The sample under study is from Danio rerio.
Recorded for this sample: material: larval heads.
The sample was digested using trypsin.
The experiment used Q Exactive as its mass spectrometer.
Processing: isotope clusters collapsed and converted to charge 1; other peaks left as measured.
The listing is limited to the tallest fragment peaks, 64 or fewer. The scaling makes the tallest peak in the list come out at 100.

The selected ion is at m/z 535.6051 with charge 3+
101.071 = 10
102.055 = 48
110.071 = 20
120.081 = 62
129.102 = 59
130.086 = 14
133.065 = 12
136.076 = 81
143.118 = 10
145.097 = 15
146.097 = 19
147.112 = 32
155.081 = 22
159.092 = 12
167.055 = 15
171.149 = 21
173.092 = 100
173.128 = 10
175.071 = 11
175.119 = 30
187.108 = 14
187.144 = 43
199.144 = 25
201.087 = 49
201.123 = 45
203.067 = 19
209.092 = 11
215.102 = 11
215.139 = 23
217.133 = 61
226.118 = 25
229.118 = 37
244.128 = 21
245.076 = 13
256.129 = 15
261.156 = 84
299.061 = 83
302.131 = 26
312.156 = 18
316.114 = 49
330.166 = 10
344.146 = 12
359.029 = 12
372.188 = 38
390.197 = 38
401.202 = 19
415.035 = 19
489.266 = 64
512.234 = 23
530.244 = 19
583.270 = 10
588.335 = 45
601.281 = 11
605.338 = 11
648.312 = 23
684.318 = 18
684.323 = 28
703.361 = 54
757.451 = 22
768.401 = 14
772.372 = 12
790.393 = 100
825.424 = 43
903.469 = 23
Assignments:
y1	147.112
y2	261.156
y3	390.197
y4	489.266
y5	588.335
y6	703.361
y7	790.393
y8	903.469
b2	201.087
b3	316.114
b5	530.244
b6	601.281
y1-H2O	129.102
y1-NH3	130.086
y2-NH3	244.128
y3-H2O	372.188
b5-H2O	512.234
b6-H2O	583.270
b7-H2O	684.318
a2	173.092
int. VV-CO	171.149
int. LS-CO	173.128
int. SD-CO	175.071
int. DV-CO	187.108
int. LT-CO	187.144
int. VV	199.144
int. LS	201.123
int. SD	203.067
int. DV	215.102
int. LT	215.139
int. DL	229.118
int. ED	245.076
int. DLT-H2O	312.156
int. DLT	330.166
int. DLTA	401.202
imm(E)	102.055
Suggested sequence: AEDLTATLSDVVENK
Estimated probability: 99%
Elemental formula: C67H113N17O28 | Calculated monoisotopic mass: 1603.7941 Da | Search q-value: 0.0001 | Source protein: Titin isoform X1 (ttn.1, A0AC58GHJ4)